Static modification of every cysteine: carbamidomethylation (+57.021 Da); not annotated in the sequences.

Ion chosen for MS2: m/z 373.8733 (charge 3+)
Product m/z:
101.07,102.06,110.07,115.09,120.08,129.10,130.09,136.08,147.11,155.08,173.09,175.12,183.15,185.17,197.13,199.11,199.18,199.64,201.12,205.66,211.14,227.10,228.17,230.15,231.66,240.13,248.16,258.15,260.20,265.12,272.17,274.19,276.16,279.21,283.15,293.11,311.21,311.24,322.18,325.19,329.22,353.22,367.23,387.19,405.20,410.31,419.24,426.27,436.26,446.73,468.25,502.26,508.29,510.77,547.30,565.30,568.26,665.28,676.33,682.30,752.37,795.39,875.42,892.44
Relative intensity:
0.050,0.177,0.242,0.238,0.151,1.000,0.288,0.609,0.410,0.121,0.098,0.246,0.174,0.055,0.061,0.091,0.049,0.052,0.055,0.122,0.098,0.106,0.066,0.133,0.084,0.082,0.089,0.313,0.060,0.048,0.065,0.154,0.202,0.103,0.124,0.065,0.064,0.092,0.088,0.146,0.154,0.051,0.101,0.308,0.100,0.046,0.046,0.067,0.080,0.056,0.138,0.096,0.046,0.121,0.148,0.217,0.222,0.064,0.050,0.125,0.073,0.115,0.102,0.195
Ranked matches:
* VKPLNYEEK (99%)
Calculated monoisotopic mass: 1118.5972 Da; Bonds covered: 8 of 8; Protein match: Desmocollin-2 (DSC2, Q02487); Neutral mass: 1118.598 Da
Assigned peaks:
102.06	immonium E
129.10	y1-H2O
130.09	y1-NH3
136.08	immonium Y
147.11	y1
211.14	b2-NH3
228.17	b2
258.15	y2-H2O
276.16	y2
325.19	int PLN
387.19	y3-H2O
405.20	y3
446.73	y7²⁺
502.26	y8-NH3²⁺
510.77	y8²⁺
568.26	y4
665.28	y5-NH3
682.30	y5
795.39	y6
875.42	y7-NH3
892.44	y7

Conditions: The sample is from Homo sapiens. Conditions of this sample: material: stimulated saliva; extract: LysC and trypsin digest; method: nano-LC C18 reversed phase, Q Exactive HF, top12 DDA HCD. Fragmentation was carried out by HCD.